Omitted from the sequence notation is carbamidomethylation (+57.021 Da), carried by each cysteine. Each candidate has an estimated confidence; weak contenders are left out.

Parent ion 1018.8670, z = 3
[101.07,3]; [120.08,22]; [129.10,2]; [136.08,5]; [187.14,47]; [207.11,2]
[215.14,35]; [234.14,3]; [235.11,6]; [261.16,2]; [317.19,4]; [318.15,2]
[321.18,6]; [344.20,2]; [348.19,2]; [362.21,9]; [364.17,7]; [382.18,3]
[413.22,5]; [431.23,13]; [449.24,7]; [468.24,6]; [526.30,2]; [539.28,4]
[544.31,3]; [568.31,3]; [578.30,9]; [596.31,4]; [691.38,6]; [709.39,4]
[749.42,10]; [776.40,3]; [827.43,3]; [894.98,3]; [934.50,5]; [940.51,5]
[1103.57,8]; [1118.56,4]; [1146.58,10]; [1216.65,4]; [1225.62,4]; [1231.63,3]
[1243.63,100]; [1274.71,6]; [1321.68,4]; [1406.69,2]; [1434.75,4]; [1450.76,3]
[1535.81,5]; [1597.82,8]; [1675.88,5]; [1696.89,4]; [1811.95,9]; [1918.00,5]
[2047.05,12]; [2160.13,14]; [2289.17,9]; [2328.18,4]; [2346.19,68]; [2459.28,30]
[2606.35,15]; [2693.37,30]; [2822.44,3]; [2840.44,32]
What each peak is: 234.14 y2+ +SK, 321.18 y3+ +S, 468.24 y4+ +F, 539.28 y5+ +A, 749.42 y7+ +PL, 934.50 y9+ +NA, 1146.58 y11+ +PD, 1243.63 y12+ +P, 1406.69 y13+ +Y, 1675.88 y15+ +RL, 894.98 y16++ +L, 1918.00 y17+ +E, 2047.05 y18+ +E, 2160.13 y19+ +I, 2289.17 y20+ +E, 2346.19 y21+ +G, 2459.28 y22+ +L, 2606.35 y23+ +F, 2693.37 y24+ +S, 2840.44 y25+ +F, 215.14 b2+ +TL, 362.21 b3+ +F, 449.24 b4+ +S, 596.31 b5+ +F, 709.39 b6+ +L, 1535.81 b13+, 1811.95 b15+ +LY, 129.10 y1-H2O+, 1225.62 y12-H2O+, 2328.18 y21-H2O+, 2822.44 y25-H2O+, 344.20 b3-H2O+, 431.23 b4-H2O+, 578.30 b5-H2O+, 691.38 b6-H2O+, 187.14 a2+, 568.31 a5+, 207.11 FS-CO internal, 235.11 FS internal, 261.16 LF internal, 348.19 LFS internal, 364.17 FSF-H2O internal, 382.18 FSF internal, 120.08 F immonium, 136.08 Y immonium
Top candidate: TLFSFLGEIEELRLYPPDNAPLAFSSK
Confidence: 99%
Chemical formula: C143H216N32O42
Precursor error: +1.4 ppm
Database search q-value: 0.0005
From protein: Isoform 2 of Splicing regulatory glutamine/lysine-rich protein 1 (SREK1, Q8WXA9-2)
Location: 37-63
Measured neutral mass: 3053.579 Da
Residues the ladder does not order: T1-L2, P17-D18, N19-A20, P21-L22, S26-K27

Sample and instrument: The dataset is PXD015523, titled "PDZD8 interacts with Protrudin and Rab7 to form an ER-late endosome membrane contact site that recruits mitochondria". Sample from Homo sapiens. Recorded for this sample: strain: HCT116; material: cells; treatment: DSP crosslinking; extract: immunoprecipitation, on-bead tryptic digest. Digestion of the proteins employed trypsin. Instrument used: Q Exactive Plus. Charge deconvolution was applied to those fragments whose charge was readable.